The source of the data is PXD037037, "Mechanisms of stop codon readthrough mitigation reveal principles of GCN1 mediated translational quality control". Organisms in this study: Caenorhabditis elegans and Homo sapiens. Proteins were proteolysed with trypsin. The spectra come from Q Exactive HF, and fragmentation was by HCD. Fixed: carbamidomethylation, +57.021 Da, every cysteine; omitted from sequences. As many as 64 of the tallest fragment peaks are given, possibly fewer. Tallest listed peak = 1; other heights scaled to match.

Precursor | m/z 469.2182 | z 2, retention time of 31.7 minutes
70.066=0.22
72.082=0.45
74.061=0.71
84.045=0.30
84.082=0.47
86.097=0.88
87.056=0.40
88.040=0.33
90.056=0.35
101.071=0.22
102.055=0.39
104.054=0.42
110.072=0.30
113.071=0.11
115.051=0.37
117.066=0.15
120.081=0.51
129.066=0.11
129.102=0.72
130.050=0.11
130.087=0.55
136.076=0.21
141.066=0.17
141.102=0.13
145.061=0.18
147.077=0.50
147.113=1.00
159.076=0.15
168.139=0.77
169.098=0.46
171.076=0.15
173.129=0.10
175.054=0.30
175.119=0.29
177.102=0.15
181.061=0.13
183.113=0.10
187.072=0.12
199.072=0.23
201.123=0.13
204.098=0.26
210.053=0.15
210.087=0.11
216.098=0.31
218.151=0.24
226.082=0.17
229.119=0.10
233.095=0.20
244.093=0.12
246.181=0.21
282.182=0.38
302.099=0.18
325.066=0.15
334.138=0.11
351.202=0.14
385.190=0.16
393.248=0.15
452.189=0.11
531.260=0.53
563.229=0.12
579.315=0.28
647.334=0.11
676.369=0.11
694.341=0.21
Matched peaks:
147.113: y1
129.102: y1-H2O
130.087: y1-NH3
120.081: immonium F
84.082: immonium K-NH3
72.082: immonium V
87.056: a1
102.055: immonium E
88.040: immonium D
216.098: a2
84.045: immonium E-H2O
579.315: y5
694.341: y6
246.181: y2
302.099: int EDG
226.082: b2-H2O
393.248: y3
244.093: b2
334.138: int GEF
Matches:
* NEDGEFVK, 0.98
PTMs: none
Molecular formula: C40H60N10O16
Error: +3.2 ppm
Cleavages seen: 5 of 7
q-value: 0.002
Source protein: Mesocentin (dig-1, Q09165)
Neutral mass: 936.422 Da
Order not fixed by the main ion series: N1-E2, G4-E5